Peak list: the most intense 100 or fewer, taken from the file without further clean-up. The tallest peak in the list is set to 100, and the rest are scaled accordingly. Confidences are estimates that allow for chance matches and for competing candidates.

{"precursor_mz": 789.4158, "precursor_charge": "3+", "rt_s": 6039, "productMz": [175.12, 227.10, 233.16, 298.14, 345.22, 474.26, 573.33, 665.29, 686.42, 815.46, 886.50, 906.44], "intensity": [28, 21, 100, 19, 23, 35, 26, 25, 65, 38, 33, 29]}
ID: LFPEATEHAAVVNTAELVEAVR (probable)
Modifications: none
Explained intensity: 93%
Bond coverage: 7 of 21
Measured neutral mass: 2365.226 Da
Peak annotations: y1 at 175.12 | int PE at 227.10 | a2 at 233.16 | int PEA at 298.14 | y3 at 345.22 | y4 at 474.26 | y5 at 573.33 | int PEATEH at 665.29 | y6 at 686.42 | y7 at 815.46 | y8 at 886.50

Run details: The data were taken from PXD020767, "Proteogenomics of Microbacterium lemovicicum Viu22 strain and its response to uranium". Organism: Microbacterium sp. LEw-1055. Sample conditions: strain: Viu22. Proteolysis was carried out with trypsin. The experiment used Q Exactive HF as its mass spectrometer.